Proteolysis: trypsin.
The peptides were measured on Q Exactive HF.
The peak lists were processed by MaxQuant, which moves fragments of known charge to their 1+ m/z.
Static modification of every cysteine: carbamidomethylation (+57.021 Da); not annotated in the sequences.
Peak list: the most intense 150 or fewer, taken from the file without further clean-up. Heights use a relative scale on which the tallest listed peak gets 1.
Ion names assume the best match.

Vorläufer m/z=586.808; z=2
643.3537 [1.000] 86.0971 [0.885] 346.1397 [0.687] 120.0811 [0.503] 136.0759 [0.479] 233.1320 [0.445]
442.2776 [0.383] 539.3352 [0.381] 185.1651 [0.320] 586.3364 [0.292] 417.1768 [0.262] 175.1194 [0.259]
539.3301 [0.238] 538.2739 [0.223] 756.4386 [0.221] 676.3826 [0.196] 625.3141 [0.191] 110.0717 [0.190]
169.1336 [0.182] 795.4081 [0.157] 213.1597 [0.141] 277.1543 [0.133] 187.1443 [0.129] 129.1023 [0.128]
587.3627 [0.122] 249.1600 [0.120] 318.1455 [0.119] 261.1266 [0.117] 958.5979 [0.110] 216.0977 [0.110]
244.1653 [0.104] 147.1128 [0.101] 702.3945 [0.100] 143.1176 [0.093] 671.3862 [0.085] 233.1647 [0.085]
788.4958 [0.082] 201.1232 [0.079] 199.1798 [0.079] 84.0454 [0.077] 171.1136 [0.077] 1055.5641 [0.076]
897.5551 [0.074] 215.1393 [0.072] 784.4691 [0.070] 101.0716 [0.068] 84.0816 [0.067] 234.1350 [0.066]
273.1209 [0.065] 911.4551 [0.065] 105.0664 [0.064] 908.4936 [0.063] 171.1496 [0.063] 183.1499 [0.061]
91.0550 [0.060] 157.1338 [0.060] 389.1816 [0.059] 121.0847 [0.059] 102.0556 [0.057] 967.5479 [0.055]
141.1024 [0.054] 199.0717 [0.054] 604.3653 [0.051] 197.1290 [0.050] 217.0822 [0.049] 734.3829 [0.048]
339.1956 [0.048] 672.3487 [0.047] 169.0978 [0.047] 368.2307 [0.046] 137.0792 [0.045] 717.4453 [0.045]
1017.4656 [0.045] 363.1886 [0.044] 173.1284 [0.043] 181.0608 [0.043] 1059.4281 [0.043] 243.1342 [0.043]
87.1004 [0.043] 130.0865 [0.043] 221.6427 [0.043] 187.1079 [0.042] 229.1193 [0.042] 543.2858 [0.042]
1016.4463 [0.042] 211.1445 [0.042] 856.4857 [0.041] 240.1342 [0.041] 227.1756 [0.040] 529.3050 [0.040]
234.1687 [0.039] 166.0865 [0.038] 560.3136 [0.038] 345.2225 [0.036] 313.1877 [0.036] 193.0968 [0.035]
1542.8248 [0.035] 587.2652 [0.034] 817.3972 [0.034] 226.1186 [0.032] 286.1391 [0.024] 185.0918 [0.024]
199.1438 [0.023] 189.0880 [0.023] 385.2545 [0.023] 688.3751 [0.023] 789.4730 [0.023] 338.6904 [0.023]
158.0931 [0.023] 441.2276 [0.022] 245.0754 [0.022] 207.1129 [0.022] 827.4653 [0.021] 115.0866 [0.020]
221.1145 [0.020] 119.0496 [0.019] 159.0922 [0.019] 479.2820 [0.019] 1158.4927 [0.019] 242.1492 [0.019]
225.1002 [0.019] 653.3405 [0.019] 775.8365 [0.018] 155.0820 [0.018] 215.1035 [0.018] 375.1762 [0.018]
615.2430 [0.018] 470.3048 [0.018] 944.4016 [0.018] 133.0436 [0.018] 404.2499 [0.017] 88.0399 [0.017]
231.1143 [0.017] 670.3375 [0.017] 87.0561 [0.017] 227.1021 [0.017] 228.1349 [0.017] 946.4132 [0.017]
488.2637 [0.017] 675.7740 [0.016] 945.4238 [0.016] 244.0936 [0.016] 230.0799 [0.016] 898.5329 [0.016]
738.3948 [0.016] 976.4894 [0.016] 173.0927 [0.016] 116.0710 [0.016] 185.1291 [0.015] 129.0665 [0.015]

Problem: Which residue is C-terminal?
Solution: Arginine, i.e. R.

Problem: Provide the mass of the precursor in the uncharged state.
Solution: Multiplying (m/z − 1.00728) by 2 gives a neutral mass of 1171.601 Da.

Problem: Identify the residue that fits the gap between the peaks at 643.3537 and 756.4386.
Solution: A difference of 113.0849 is observed; it matches leucine or isoleucine (L/I), residue mass 113.0841.

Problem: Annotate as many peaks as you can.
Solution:
mz,ion
175.1194,y1 +R
385.2545,y3 +PI
529.3050,y5 +GS
643.3537,y7 +GG
756.4386,y8 +I
827.4653,y9 +A
346.1397,b3 +[Gln->pyro-Glu]-QYA
417.1768,b4 +A
158.0931,y1-NH3
368.2307,y3-NH3
84.0454,a1
318.1455,a3
389.1816,a4
228.1349,internal-IGG
242.1492,internal-AIG
313.1877,internal-AAIG
86.0971,imm. L/I
101.0716,imm. Q
136.0759,imm. Y
87.1004,imm. L/I isotope
137.0792,imm. Y isotope

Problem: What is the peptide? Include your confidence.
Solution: [Gln->pyro-Glu]-QYAAIGGGSPIR [high, 95%]

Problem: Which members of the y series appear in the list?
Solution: y1, y3, y5, y7, y8 and y9.

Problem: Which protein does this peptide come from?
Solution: Ferrochelatase (SMACR_00926, A0A8S8ZUQ3), residues 105 to 116.